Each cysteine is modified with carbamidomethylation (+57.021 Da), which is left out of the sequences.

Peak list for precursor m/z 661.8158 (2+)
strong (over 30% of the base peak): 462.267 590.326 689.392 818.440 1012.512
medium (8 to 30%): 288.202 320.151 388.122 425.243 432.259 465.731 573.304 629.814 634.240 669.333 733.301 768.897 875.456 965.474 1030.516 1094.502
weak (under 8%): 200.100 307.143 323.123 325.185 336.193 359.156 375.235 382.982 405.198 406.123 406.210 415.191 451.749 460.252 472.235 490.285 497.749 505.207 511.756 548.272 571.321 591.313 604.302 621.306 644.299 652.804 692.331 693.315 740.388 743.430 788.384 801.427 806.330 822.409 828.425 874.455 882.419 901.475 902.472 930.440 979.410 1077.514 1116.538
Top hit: DIEM(+15.99)EVQSSLR (prob. 99%)
Precursor error: -1.0 ppm
Bonds covered: 9 of 10
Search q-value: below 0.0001
Protein's organism: Schizosaccharomyces pombe
Measured neutral mass: 1321.617 Da
Residues whose order the peaks leave open: L10-R11
Peaks accounted for: 288.202 (y2); 336.193 (y6-H2O(2+)); 375.235 (y3); 462.267 (y4); 573.304 (y5-NH3); 590.326 (y5); 604.302 (y10(2+)); 629.814 (prec-CH4SO(2+)); 634.240 (b5); 652.804 (prec-H2O(2+)); 689.392 (y6); 733.301 (b6); 818.440 (y7); 901.475 (y8-CH4SO); 965.474 (y8); 1030.516 (y9-CH4SO); 1094.502 (y9)

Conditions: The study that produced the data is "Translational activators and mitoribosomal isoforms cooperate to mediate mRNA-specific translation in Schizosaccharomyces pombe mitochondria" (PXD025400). Species: Schizosaccharomyces pombe 927. Sample conditions: material: mitochondria; extract: anti-cMyc immunoprecipitate. The protein sample was treated with trypsin for digestion. The experiment used timsTOF Pro as its mass spectrometer.